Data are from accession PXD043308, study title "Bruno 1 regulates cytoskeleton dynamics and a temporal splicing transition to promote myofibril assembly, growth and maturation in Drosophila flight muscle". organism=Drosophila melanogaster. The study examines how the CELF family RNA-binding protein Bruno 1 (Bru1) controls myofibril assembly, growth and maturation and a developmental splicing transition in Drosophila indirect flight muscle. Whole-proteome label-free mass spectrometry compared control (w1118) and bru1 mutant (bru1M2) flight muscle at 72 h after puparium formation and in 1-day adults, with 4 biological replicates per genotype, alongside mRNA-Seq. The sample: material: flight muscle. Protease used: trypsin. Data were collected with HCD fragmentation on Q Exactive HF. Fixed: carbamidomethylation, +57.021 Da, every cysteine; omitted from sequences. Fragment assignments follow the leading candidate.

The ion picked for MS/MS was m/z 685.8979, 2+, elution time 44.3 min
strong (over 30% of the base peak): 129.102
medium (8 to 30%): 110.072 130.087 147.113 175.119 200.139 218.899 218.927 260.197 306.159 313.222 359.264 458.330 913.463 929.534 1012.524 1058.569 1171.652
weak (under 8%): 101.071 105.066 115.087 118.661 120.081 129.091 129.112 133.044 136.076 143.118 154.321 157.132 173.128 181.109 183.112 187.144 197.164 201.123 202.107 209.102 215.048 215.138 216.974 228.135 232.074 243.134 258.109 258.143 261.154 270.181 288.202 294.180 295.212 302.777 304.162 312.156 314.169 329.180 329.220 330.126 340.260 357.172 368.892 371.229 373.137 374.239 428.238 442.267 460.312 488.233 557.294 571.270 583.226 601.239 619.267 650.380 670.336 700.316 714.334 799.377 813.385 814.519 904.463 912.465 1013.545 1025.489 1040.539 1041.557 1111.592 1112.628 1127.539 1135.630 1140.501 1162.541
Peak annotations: y1 = 147.113 | y2 = 260.197 | y3 = 359.264 | y4 = 458.330 | y8 = 929.534 | y9 = 1058.569 | y10 = 1171.652 | y11²⁺ = 650.380 | b2 = 200.139 | b3 = 313.222 | b4 = 442.267 | b5 = 557.294 | b8 = 913.463 | b9 = 1012.524 | b10 = 1111.592 | y1-H2O = 129.102 | y1-NH3 = 130.087 | y9-NH3 = 1041.557 | b2-NH3 = 183.112 | b3-H2O = 295.212 | int KLE = 371.229 | int DEQ = 373.137 | Q immonium = 101.071
Possible peptides:
  AKLEDEQVVVLK	99%
Error: -0.3 ppm; Neutral mass: 1369.781 Da; Cleavage: one end was not made by the enzyme; Order not fixed by the main ion series: E6-V8